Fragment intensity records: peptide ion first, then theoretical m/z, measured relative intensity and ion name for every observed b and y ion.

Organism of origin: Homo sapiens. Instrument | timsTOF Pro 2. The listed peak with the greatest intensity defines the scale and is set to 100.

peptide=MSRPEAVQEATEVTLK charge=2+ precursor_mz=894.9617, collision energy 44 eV
601.276 87 b5
761.440 95 y7
771.382 40 b7
1028.483 46 b9
1099.520 40 b10
1428.679 100 b13
1529.726 22 b14

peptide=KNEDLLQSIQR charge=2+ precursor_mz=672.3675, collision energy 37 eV
372.188 58 b3
416.262 38 y3
487.215 26 b4
503.294 39 y4
600.299 33 b5
631.352 28 y5
713.383 28 b6
744.436 23 y6
841.441 29 b7
857.520 32 y7
972.547 41 y8
1041.557 19 b9
1101.590 17 y9
1215.633 100 y10

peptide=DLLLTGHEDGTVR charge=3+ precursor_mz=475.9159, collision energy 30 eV
342.202 32 b3
375.235 59 y3
407.196 59 y7 2+
432.257 45 y4
486.231 100 y9 2+
542.773 59 y10 2+
547.283 36 y5
599.315 44 y11 2+
676.326 41 y6
750.414 87 b7
813.385 30 y7
870.406 11 y8
971.454 58 y9

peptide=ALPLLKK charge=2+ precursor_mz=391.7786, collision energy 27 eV
275.208 53 y2
388.292 100 y3
501.376 43 y4
598.429 93 y5
711.513 55 y6

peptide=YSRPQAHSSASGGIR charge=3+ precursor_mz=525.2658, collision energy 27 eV
407.204 100 b3
489.278 46 y5
504.257 52 b4
647.347 82 y7
703.352 47 b6
705.863 95 y14 2+
734.379 68 y8

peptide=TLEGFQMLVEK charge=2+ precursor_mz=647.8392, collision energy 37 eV
276.155 30 y2
375.224 46 y3
676.330 45 b6
747.407 40 y6
894.475 31 y7
951.497 100 y8
1080.539 42 y9

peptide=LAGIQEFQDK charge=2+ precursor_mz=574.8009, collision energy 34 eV
390.198 67 y3
483.293 97 b5
537.267 71 y4
666.309 100 y5
759.404 42 b7
794.368 73 y6
887.462 45 b8
907.452 12 y7
964.473 62 y8
1002.489 49 b9
1035.510 74 y9

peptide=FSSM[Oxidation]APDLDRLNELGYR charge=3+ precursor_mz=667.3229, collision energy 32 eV
469.175 62 b4
508.288 18 y4
568.296 98 y9 2+
624.838 64 y10 2+
637.265 38 b6
682.352 94 y11 2+
730.878 89 y12 2+
751.373 22 y6
766.397 62 y13 2+
839.914 71 y14 2+
883.431 100 y15 2+
926.947 82 y16 2+

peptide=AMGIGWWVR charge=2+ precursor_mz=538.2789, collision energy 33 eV
460.267 80 y3
646.346 51 y4
703.367 100 y5
873.473 46 y7
1004.513 47 y8

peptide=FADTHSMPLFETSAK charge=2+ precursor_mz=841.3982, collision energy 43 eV
572.246 91 b5
659.278 64 b6
682.341 74 y6
887.372 50 b8
892.477 100 y8
1023.518 16 y9
1110.550 23 y10
1247.609 29 y11